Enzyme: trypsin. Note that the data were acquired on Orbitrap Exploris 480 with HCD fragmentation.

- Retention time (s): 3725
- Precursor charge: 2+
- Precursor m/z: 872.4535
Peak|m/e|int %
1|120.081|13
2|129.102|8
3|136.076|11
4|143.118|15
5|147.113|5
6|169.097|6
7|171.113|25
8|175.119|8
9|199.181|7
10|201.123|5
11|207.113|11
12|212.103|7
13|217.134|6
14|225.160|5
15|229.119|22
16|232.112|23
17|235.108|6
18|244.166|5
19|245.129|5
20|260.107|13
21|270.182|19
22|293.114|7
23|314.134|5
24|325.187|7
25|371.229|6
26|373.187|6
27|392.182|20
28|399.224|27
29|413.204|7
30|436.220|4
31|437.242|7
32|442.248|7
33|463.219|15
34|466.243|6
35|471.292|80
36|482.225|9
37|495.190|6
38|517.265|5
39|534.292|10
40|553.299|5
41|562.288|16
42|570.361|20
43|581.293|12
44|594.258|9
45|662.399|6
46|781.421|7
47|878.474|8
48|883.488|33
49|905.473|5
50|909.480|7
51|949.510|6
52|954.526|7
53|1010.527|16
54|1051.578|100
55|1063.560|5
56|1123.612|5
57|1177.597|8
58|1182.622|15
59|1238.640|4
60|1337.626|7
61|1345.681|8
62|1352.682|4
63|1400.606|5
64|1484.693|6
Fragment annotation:
147.113 y_1 +K
471.292 y_4 +PNI
570.361 y_5 +V
883.488 y_8 +PTD
442.248 y_8++
954.526 y_9 +A
1051.578 y_10 +P
1182.622 y_11 +M
1345.681 y_12 +Y
171.113 b_2 +AV
270.182 b_3 +V
399.224 b_4 +E
562.288 b_5 +Y
129.102 y_1-H2O
143.118 a_2
371.229 a_4
534.292 a_5
169.097 int(PA)
201.123 int(VE-CO)
212.103 int(PN)
229.119 int(VE)
293.114 int(EY)
314.134 int(PTD)
325.187 int(PNI)
392.182 int(VEY)
413.204 int(PTDV)
482.225 int(PAPTD)
581.293 int(PAPTDV)
136.076 Imm-Y
Candidate peptides: {"AVVEYMPAPTDVPNIK": "firm, 99%"}
Mods: none | Theoretical neutral mass: 1742.8913 Da | Precursor mass error: +0.7 ppm | Share of listed intensity explained: 66% | Bond coverage: 10 of 15 | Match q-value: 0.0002 | Precursor neutral mass: 1742.892 Da | Residues the ladder does not order: A1-V2, P9-D11, P13-I15